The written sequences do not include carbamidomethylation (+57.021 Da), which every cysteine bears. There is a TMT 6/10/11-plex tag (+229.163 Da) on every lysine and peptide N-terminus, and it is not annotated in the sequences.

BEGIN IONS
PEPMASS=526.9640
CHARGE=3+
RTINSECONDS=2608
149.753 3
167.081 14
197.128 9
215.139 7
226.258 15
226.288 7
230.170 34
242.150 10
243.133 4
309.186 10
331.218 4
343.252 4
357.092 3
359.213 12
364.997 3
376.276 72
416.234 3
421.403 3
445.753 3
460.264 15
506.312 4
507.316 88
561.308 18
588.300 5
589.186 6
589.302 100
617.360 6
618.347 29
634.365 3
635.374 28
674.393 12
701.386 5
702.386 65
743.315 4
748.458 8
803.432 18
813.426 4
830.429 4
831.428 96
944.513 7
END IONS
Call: ETELELQMK
Confidence in the match: 99%
Mods: only the fixed ones
Formula: C63[13C]8H121N13[15N]2O22S
Mass error: -2.4 ppm
Intensity explained: 85%
Cleavages seen: 8 of 8
Protein match: WD repeat-containing protein 75 (WDR75, Q8IWA0)
Residues: 412-420
Residues whose order the peaks leave open: none
Fragment matches: 589.302 is b3, 831.428 is b5, 507.316 is y2, 376.276 is y1, 702.386 is b4, 230.170 is tag ion, 618.347 is y3-NH3, 635.374 is y3, 803.432 is a5, 561.308 is a3, 460.264 is b2, 359.213 is b1, 674.393 is a4, 242.150 is LQ internal, 748.458 is y4, 944.513 is b6, 215.139 is EL-CO internal, 617.360 is y3-H2O, 243.133 is EL internal, 813.426 is b5-H2O, 331.218 is a1

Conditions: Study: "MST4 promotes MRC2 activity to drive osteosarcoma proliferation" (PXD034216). The sample was sourced from Homo sapiens. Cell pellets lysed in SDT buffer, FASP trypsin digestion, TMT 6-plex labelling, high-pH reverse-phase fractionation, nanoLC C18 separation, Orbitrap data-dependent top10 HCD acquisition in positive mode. Recorded for this sample: strain: SaOS-2; material: osteosarcoma cells; tmt mix: MST4 overexpression and empty vector control, three replicates each. Proteolysis was carried out with trypsin. Peptides were fragmented with HCD and the spectra were recorded on Orbitrap Fusion.